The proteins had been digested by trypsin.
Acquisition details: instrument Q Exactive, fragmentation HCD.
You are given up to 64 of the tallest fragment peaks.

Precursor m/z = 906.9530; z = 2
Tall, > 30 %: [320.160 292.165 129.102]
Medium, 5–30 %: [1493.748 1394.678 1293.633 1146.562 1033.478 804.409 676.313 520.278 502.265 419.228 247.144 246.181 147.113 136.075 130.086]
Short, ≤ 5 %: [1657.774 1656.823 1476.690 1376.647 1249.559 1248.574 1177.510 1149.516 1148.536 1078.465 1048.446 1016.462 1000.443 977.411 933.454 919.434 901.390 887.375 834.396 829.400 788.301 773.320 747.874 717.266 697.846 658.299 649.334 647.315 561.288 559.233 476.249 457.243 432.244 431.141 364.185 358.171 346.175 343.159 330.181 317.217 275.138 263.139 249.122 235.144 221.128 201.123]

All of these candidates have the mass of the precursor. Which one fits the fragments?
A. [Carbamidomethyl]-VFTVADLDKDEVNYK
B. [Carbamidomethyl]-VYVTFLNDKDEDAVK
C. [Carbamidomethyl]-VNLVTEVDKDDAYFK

The answer is [Carbamidomethyl]-VYVTFLNDKDEDAVK, option B.

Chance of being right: 0.90
Peaks accounted for:
292.165 a2
129.102 a1
320.160 b2
502.265 b4-H2O
136.075 imm Y
1394.678 y12
419.228 b3
1493.748 y13
147.113 y1
804.409 y7
1033.478 y9
1146.562 y10
130.086 y1-NH3
1293.633 y11
676.313 y6
520.278 b4
246.181 y2
561.288 y5
649.334 b5-H2O
317.217 y3
919.434 y8
235.144 internal YV-CO
249.122 internal TF
201.123 internal VT
432.244 y4
221.128 internal TF-CO
697.846 y12++
263.139 internal YV
431.141 internal DEDA
364.185 internal YVT
1656.823 y14
658.299 y6-H2O
346.175 internal YVT-H2O
343.159 internal LND
647.315 y11++
358.171 internal NDK
476.249 internal TFLN